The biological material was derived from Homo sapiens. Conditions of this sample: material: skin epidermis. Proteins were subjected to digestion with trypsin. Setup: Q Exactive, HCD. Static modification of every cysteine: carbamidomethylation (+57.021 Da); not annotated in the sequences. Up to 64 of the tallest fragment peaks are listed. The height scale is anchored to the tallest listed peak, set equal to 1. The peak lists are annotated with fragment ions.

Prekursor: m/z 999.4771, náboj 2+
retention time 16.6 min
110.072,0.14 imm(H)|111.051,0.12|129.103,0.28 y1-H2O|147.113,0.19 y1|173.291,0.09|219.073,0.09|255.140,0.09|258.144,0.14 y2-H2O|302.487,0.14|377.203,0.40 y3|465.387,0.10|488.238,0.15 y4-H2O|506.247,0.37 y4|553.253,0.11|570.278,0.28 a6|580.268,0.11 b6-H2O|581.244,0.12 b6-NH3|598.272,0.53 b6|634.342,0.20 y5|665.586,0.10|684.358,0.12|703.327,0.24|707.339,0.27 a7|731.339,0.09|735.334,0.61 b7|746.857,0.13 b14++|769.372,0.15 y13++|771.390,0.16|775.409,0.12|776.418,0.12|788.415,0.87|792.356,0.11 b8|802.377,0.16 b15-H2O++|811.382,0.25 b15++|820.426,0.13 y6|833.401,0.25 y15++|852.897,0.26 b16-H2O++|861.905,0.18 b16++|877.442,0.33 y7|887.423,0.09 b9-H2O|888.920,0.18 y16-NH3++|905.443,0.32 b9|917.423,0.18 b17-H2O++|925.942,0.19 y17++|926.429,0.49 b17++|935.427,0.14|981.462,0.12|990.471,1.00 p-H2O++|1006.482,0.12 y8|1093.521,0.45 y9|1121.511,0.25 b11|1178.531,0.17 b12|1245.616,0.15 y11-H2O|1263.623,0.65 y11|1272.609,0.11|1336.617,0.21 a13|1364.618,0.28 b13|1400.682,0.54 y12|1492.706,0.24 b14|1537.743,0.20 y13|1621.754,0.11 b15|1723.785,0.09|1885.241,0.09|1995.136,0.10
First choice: FGQGAHHGLSEGWKETEK
Estimated confidence: high, 99%
Other possibilities: none close
Modified residues: none
Elemental formula: C88H128N26O28
Calculated monoisotopic mass: 1996.9391 Da
Precursor mass error: +0.3 ppm
Matched intensity: 78%
Bond coverage: 15 of 17
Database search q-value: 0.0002
From protein: Suprabasin (SBSN, Q6UWP8)
Protein positions: 206-223
Measured neutral mass: 1996.940 Da
Order not shown by the fragments: G2-Q3, G4-A5